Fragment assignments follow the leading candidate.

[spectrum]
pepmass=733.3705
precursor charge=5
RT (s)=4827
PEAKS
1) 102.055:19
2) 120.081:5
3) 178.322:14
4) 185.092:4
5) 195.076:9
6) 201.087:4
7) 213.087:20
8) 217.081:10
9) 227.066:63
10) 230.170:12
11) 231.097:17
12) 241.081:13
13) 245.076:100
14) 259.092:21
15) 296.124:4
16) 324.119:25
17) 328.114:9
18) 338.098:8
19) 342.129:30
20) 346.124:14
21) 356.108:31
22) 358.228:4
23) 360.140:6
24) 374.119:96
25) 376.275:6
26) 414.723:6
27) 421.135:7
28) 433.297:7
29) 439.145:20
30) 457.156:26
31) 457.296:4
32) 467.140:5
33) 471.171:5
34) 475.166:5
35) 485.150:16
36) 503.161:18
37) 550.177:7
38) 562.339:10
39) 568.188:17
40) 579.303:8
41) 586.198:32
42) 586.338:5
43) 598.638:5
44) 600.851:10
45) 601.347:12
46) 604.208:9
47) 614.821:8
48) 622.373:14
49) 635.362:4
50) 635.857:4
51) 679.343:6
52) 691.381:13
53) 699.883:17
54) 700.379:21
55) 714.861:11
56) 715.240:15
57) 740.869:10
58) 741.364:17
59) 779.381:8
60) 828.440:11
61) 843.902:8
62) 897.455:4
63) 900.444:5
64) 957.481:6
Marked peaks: E immonium = 102.055, b8^2+ isotope = 741.364, y4 = 691.381, cleaved tag = 230.170, y5 = 828.440, y11^2+ = 714.861, b6^2+ = 600.851, b8^2+ = 740.869, y3 = 562.339, y13^2+ = 843.902, y9^2+ = 614.821, y12^2+ = 779.381, y8^2+ = 579.303, y2 = 433.297, y1 = 376.275, y5^2+ = 414.723, y10^2+ = 679.343, y6 = 957.481, y14^2+ = 900.444, b3 = 586.338, b2 = 457.296, b1 = 358.228
Ranked matches:
#1 (+229.16)-QVEQEK(+229.16)C(+47.98)ELQAALEEAEASLEHEEGK(+229.16) (45%)
#2 (+229.16)-QVEQEK(+229.16)C(+47.98)EIQAALEEAEASLEHEEGK(+229.16) (45%)
Precursor neutral mass: 3661.816 Da

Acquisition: The sample derives from Mus musculus. Conditions of this sample: strain: C57BL/6J; material: quadriceps muscle; extract: TiO2 phosphopeptide enrichment (acetyl-lysine flow-through); sex: female; mixed groups: young, aged, aged + Corylin, pooled reference. Protease for the digest: trypsin. The instrument was Orbitrap Fusion Lumos.